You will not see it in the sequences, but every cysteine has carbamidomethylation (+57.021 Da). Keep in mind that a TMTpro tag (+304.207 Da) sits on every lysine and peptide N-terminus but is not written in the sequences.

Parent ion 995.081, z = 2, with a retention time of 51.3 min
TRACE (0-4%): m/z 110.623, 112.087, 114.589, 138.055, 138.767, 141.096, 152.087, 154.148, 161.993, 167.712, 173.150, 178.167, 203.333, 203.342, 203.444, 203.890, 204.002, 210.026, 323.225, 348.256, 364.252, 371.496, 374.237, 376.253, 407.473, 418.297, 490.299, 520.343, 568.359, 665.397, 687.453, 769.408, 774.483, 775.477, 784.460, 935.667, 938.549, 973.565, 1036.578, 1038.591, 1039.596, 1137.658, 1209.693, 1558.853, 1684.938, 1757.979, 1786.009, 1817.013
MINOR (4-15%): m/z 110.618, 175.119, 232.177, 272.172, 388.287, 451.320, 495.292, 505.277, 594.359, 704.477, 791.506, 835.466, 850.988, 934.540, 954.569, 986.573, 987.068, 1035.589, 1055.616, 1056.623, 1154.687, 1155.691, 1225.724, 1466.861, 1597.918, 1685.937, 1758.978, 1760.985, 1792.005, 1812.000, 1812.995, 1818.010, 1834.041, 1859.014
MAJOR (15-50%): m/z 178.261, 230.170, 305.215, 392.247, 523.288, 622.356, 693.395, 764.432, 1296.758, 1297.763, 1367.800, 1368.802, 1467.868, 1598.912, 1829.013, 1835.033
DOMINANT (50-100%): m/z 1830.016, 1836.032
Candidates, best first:
* SMVAAAVTYSKPR (confidence 99%)
PTMs: only the fixed ones | Molecular formula: C76[13C]14H151N19[15N]4O24S | Calculated monoisotopic mass: 1988.1374 Da | Matched intensity: 48% | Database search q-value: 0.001 | Protein's organism: Mus musculus | Measured neutral mass: 1988.147 Da | Peptide ends: one end was not made by the enzyme | Order taken from the database: none
Ions assigned:
175.119 → y1+
272.172 → y2+
704.477 → y3+
791.506 → y4+
954.569 → y5+
1055.616 → y6+
1154.687 → y7+
1225.724 → y8+
1296.758 → y9+
1367.800 → y10+
1466.861 → y11+
1597.918 → y12+
392.247 → b1+
523.288 → b2+
622.356 → b3+
693.395 → b4+
764.432 → b5+
835.466 → b6+
934.540 → b7+
1035.589 → b8+
687.453 → y3-NH3+
774.483 → y4-NH3+
1038.591 → y6-NH3+
1137.658 → y7-NH3+
505.277 → b2-H2O+
850.988 → b11-NH3++
364.252 → a1+
495.292 → a2+
594.359 → a3+
665.397 → a4+
986.573 → parent-NH3++
112.087 → imm(R-NH3)
305.215 → intact tag
987.068 → parent-NH3++ isotope
1039.596 → y6-NH3+ isotope
1056.623 → y6+ isotope
1155.691 → y7+ isotope
1297.763 → y9+ isotope
1368.802 → y10+ isotope

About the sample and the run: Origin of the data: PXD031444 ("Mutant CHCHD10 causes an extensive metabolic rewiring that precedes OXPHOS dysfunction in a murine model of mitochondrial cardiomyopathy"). Taxonomy: Mus musculus. Sample details: material: heart. The proteins were cleaved with trypsin. Instrument and fragmentation method: Orbitrap Fusion Lumos, HCD.